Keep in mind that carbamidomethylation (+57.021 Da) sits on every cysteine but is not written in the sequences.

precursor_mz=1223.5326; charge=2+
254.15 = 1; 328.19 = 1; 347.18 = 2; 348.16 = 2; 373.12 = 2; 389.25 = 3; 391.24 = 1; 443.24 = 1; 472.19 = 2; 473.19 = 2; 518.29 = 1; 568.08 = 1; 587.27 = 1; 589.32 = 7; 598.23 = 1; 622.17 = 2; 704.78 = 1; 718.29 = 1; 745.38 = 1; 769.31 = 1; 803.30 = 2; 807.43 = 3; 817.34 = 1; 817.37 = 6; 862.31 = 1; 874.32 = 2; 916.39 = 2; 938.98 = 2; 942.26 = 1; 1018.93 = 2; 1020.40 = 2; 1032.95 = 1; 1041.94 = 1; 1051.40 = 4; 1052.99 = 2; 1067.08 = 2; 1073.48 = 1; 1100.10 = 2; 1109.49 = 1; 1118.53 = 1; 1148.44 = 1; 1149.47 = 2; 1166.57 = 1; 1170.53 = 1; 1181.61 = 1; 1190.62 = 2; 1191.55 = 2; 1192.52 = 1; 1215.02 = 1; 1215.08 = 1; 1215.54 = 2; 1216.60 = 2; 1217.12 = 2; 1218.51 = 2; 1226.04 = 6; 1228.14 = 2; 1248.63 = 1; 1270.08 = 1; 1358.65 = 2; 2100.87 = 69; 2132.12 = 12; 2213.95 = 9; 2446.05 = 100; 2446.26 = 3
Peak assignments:
- y3, 389.25
- y4, 518.29
- y5, 589.32
- y7, 807.43
- y19, 2100.87
- y20, 2213.95
- b4, 443.24
- b6, 718.29
- b7, 817.37
- b10, 1148.44
- y19-H2O++, 1041.94
- parent-NH3++, 1215.02
- parent, 2446.05
- int(PCD), 373.12
- int(PCDV), 472.19
What it could be:
* TMIPCDVTDDASM(ox)DAAFAEIEK (strong)
Calculated monoisotopic mass: 2445.0386 Da
Share of listed intensity explained: 69%
Bond coverage: 10 of 21
Protein's organism: Caulobacter vibrioides
Observed mass: 2445.051 Da
Order not shown by the fragments: T1-M2, C5-D6, T8-D10, A11-A15, A16-F17, I20-K22

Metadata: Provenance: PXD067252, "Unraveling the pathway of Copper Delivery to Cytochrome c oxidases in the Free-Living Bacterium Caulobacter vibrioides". Species sampled: Caulobacter vibrioides NA1000. Sample conditions: strain: NA1000; material: whole cells. Digestion was done with trypsin. The experiment used timsTOF Pro as its mass spectrometer.